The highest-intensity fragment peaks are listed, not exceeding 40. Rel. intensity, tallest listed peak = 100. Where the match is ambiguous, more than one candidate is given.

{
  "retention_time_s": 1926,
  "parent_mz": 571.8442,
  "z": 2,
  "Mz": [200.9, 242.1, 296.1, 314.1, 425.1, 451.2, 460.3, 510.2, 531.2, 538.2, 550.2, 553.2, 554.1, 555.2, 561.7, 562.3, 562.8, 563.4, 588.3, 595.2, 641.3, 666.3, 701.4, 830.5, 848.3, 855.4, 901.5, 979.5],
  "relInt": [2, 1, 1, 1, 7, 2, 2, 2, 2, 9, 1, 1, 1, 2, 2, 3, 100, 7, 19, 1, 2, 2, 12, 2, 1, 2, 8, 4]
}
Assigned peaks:
m/z 460.3: y4
m/z 830.5: y7
m/z 901.5: y8
m/z 451.2: y8 2+
m/z 979.5: b9-NH3
m/z 562.8: prec-H2O 2+
Leading candidate: KLAIQEAELK, likely

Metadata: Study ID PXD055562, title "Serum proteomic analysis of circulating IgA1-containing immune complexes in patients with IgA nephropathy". The sample is from Homo sapiens. Sample details: material: blood serum; extract: monomeric IgA1 fraction. Protease used: trypsin. What were the spectra measured on? LTQ Orbitrap Velos. Low-resolution MS/MS; allow 0.5 m/z on fragment masses.